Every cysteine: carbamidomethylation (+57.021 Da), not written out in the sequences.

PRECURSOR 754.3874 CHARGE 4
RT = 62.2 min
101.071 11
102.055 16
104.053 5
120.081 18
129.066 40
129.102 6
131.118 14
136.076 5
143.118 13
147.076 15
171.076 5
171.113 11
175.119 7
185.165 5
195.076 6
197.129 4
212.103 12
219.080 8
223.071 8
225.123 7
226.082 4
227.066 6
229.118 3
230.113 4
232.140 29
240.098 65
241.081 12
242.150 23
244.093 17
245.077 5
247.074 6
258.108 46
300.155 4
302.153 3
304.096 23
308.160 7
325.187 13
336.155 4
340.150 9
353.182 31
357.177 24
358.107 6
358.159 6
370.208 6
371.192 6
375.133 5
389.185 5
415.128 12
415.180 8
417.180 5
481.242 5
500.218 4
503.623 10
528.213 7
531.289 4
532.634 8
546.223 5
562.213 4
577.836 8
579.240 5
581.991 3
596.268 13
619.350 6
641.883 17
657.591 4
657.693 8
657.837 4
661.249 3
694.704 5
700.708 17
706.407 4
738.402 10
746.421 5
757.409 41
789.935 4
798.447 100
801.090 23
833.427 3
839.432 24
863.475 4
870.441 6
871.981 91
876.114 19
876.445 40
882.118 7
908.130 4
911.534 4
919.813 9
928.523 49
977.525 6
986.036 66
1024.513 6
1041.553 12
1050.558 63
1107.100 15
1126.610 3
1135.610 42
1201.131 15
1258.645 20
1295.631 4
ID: EQLQDMGLEDLFSPEKSRLPGIVAEGR
Certainty: 99%
PTMs: none
Molecular formula: C130H212N36O44S
Share of listed intensity explained: 79%
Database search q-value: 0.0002
Species: Bos taurus
Measured neutral mass: 3013.520 Da
Order not fixed by the main ion series: E1-Q2, S17-R18, P20-I22, V23-E25
Annotation: 101.071 Q immonium | 102.055 a1 | 104.053 M immonium | 120.081 F immonium | 143.118 GL-CO internal | 171.113 GL internal | 175.119 y1 | 219.080 DM-CO internal | 227.066 ED-H2O internal | 229.118 DL internal | 230.113 a2 | 232.140 y2 | 240.098 b2-H2O | 241.081 b2-NH3 | 242.150 QL internal | 244.093 QD internal | 245.077 ED internal | 247.074 DM internal | 258.108 b2 | 300.155 GLE internal | 302.153 MGL internal | 304.096 DMG internal | 340.150 LED-H2O internal | 353.182 b3-H2O | 357.177 LQD internal | 358.159 LED internal | 370.208 QLQ internal | 371.192 b3 | 375.133 QDM internal | 415.180 GLED internal | 417.180 DMGL internal | 481.242 b4-H2O | 503.623 y14^3+ | 531.289 y5 | 532.634 y15^3+ | 577.836 y11^2+ | 596.268 b5-H2O | 619.350 y17^3+ | 641.883 y12^2+ | 657.693 y18^3+ | 700.708 y19^3+ | 706.407 y13^2+ | 738.402 y20^3+ | 746.421 y14-NH3^2+ | 757.409 y21^3+ | 789.935 y15-NH3^2+ | 798.447 y8 | 801.090 y22^3+ | 839.432 y23^3+ | 863.475 y16-NH3^2+ | 871.981 y16^2+ | 882.118 y24^3+ | 911.534 y9 | 919.813 y25^3+ | 928.523 y17^2+ | 977.525 y18-NH3^2+ | 986.036 y18^2+ | 1041.553 y19-H2O^2+ | 1050.558 y19^2+ | 1107.100 y20^2+ | 1126.610 y21-H2O^2+ | 1135.610 y21^2+ | 1201.131 y22^2+ | 1258.645 y23^2+

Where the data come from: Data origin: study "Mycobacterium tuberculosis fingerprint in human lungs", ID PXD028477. Organisms in this study: Homo sapiens and Mycobacterium tuberculosis H37Rv. Recorded for this sample: material: exhaled breath condensate; extract: total protein, trypsin digest. Protease: trypsin. MS/MS acquired on Q Exactive HF-X.